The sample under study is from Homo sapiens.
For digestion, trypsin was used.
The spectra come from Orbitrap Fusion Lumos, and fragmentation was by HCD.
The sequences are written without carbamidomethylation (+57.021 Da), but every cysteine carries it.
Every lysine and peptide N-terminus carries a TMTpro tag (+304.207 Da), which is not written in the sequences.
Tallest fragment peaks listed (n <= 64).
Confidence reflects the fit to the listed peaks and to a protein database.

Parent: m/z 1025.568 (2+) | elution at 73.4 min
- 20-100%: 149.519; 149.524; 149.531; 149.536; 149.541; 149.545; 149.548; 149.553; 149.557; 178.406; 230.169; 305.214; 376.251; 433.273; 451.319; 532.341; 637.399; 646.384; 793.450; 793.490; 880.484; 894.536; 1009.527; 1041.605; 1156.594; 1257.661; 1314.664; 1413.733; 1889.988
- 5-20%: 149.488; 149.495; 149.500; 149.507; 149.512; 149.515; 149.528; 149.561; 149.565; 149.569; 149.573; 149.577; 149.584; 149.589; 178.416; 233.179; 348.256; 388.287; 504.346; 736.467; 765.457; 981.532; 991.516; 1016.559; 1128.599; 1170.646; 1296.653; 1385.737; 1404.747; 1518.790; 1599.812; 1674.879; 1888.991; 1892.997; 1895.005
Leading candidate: AGVNFSEFTGVWK, 0.99
Modifications: only the fixed ones | Theoretical neutral mass: 2049.1181 Da | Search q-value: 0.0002 | Protein: Programmed cell death protein 6 (PDCD6, O75340) | Location: 78-90 | Stretches of unproven order: none
Labelled peaks: cleaved tag 305.21, a1 348.26, b1 376.25, b2 433.27, y1 451.32, a3 504.35, b3 532.34, y2 637.40, b4 646.38, y3 736.47, a5 765.46, b5 793.45, y4 793.49, b6 880.48, y5 894.54, a7 981.53, b7-H2O 991.52, b7 1009.53, precursor-H2O++ 1016.56, y6 1041.61, a8 1128.60, b8 1156.59, y7 1170.65, b10-H2O 1296.65, b10 1314.66, a11 1385.74, y9 1404.75, b11 1413.73, y10 1518.79, b12 1599.81, y12 1674.88